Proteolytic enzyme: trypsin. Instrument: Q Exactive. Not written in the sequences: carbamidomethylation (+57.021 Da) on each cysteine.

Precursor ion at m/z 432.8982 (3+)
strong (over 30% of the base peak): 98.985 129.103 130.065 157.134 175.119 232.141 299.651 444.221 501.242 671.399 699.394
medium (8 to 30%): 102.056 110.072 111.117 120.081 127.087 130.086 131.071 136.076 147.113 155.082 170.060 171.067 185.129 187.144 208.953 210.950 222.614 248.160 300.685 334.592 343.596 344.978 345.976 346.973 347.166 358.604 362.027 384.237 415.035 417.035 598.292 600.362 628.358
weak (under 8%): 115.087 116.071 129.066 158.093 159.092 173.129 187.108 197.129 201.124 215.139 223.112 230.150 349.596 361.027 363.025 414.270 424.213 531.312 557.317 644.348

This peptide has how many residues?
Length: 13 residues.

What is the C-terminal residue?
Arginine, symbol R.

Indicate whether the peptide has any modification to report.
No, none.

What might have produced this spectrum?
1. AGVRPFAPGPDGR (almost certain, 99%)

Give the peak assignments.
imm F (120.081) | b2+ (129.066) | y1-NH3+ (158.093) | y1+ (175.119) | y4++ (222.614) | y4++ isotope (223.112) | y2+ (232.141) | y6++ (299.651) | y3+ (347.166) | b4+ (384.237) | y4+ (444.221) | y5+ (501.242) | y6+ (598.292) | a6+ (600.362) | b6+ (628.358) | a7+ (671.399) | b7+ (699.394)

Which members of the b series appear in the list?
b2, b4, b6 and b7.